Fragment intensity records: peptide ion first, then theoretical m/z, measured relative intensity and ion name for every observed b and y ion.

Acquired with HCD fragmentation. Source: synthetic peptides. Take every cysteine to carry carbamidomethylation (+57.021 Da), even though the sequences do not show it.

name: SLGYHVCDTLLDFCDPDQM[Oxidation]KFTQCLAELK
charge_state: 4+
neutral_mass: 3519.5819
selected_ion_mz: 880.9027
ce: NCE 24
Mz: [147.11, 201.12, 258.14, 260.20, 517.22, 558.27, 573.77, 575.62, 630.31, 687.82, 716.33, 756.88, 761.36, 792.36, 814.39, 830.06, 862.92, 920.43, 1000.45, 1033.44, 1073.98, 1131.50, 1146.52, 1188.04, 1259.61, 1374.64]
RelativeIntensity: [10, 16, 6, 14, 21, 10, 22, 15, 10, 39, 15, 8, 15, 12, 11, 12, 100, 49, 77, 26, 38, 74, 52, 25, 18, 20]
assignment: ["y1", "b2", "b3", "y2", "b9++", "b5", "b10++", "y14+++", "b11++", "b12++", "y17+++", "y12++", "b13++", "y19+++", "y13++", "y20+++", "y14++", "y15++", "y16++", "b9", "y17++", "y18++", "b10", "y19++", "b11", "b12"]

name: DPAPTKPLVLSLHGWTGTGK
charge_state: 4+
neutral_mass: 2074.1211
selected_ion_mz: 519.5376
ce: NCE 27
Mz: [147.11, 204.13, 213.09, 284.12, 362.20, 410.73, 422.21, 489.28, 522.27, 531.98, 565.66, 578.81, 598.01, 610.32, 621.69, 628.34, 654.04, 684.89, 706.35, 733.41, 797.46, 820.46, 843.41, 847.98]
RelativeIntensity: [3, 2, 18, 23, 2, 1, 7, 9, 7, 4, 2, 17, 100, 2, 36, 8, 2, 4, 8, 21, 3, 2, 3, 2]
assignment: ["y1", "y2", "b2", "b3", "y4", "b8++", "y8++", "y14+++", "y10++", "y15+++", "y16+++", "y11++", "y17+++", "b6", "y18+++", "y12++", "y19+++", "y13++", "y7", "y14++", "y15++", "b8", "y8", "y16++"]

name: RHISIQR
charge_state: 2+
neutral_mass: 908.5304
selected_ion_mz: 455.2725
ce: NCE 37
Mz: [175.12, 247.65, 303.18, 368.22, 377.22, 494.28, 503.29, 607.37, 616.38, 735.43, 753.44]
RelativeIntensity: [100, 9, 7, 2, 12, 22, 28, 22, 39, 13, 42]
assignment: ["y1", "b4++", "y2", "b6++", "y6++", "b4", "y4", "b5", "y5", "b6", "y6"]

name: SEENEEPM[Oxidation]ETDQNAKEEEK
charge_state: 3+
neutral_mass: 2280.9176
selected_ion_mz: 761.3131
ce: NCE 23
Mz: [147.11, 217.08, 276.16, 346.12, 460.17, 488.24, 545.75, 589.21, 596.28, 660.80, 718.25, 734.32, 782.84, 847.36, 911.89, 968.91, 1003.89, 1033.43]
RelativeIntensity: [1, 36, 2, 13, 6, 2, 2, 12, 3, 3, 14, 3, 100, 39, 22, 38, 2, 53]
assignment: ["y1", "b2", "y2", "b3", "b4", "y8++", "y9++", "b5", "y10++", "y11++", "b6", "y12++", "y13++", "y14++", "y15++", "y16++", "b17++", "y17++"]